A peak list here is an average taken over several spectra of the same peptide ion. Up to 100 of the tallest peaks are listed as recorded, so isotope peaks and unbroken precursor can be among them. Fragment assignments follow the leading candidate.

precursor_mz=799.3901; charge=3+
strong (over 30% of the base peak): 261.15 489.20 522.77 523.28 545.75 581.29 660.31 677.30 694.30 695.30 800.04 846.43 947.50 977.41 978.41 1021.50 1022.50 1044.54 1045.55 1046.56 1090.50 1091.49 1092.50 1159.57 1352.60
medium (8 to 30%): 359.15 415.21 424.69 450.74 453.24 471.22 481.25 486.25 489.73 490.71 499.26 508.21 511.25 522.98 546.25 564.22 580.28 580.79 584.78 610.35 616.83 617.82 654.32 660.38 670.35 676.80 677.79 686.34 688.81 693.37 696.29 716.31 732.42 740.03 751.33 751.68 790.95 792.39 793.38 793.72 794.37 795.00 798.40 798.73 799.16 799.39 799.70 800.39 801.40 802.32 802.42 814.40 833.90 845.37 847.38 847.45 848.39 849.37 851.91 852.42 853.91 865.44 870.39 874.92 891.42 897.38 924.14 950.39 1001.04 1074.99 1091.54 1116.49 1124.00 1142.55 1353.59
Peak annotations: 660.38 -> y6 | 846.43 -> y8 | 947.50 -> y9 | 1044.54 -> y10 | 522.77 -> y10++ | 1159.57 -> y11 | 580.28 -> y11++ | 851.91 -> y16++ | 694.30 -> b5 | 424.69 -> b7++ | 977.41 -> b8 | 489.20 -> b8++ | 1090.50 -> b9 | 545.75 -> b9++ | 1352.60 -> b11 | 676.80 -> b11++ | 415.21 -> y8-NH3++ | 1142.55 -> y11-NH3 | 794.37 -> y15-H2O++ | 716.31 -> b12-H2O++ | 1116.49 -> b20-H2O++ | 793.38 -> p-H2O+++ | 523.28 -> y10++ iso1 | 546.25 -> b9++ iso1 | 580.79 -> y11++ iso1 | 677.30 -> b11++ iso1 | 695.30 -> b5 iso1 | 696.29 -> b5 iso2 | 793.72 -> p-H2O+++ iso1 | 847.45 -> y8 iso1 | 852.42 -> y16++ iso1 | 978.41 -> b8 iso1 | 1045.55 -> y10 iso1 | 1046.56 -> y10 iso2 | 1091.49 -> b9 iso1 | 1092.50 -> b9 iso2 | 1353.59 -> b11 iso1
Ranking:
- SHPWWPGEIFDPTDASELALK, probability 0.90
Formula: C112H158N26O33; Theoretical neutral mass: 2395.1485 Da; Bonds covered: 9 of 20; Residues whose order the peaks leave open: S1-W5, P6-G7, D14-A15, S16-K21

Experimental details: This one is from Zea mays. Tandem mass spectra were obtained by CID.